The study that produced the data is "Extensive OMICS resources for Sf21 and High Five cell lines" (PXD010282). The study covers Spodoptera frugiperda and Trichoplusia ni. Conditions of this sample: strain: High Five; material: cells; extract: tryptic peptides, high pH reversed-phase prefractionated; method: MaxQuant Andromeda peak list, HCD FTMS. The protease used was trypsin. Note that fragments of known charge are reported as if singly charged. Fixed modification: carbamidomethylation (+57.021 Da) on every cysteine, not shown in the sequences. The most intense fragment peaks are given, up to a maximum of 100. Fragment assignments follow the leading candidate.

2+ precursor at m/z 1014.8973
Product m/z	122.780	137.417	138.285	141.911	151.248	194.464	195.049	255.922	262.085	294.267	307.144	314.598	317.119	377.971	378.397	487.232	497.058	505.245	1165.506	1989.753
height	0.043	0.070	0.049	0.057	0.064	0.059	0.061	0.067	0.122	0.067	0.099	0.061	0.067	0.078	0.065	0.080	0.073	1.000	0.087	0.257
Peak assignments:
- 505.245: y4
- 262.085: b2
- 307.144: y2
- 1165.506: y9
- 487.232: y4-H2O
Match: TCNQCEAGYYNYPTCK
Posterior probability: 0.90
Molecular formula: C84H121N23O30S3 | Precursor mass error: -0.6 ppm | Share of listed intensity explained: 55% | Bonds covered: 4 of 15 | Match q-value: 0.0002 | Protein's organism: Trichoplusia ni | Order not fixed by the main ion series: T1-C2, N3-A7, G8-Y12, P13-T14, C15-K16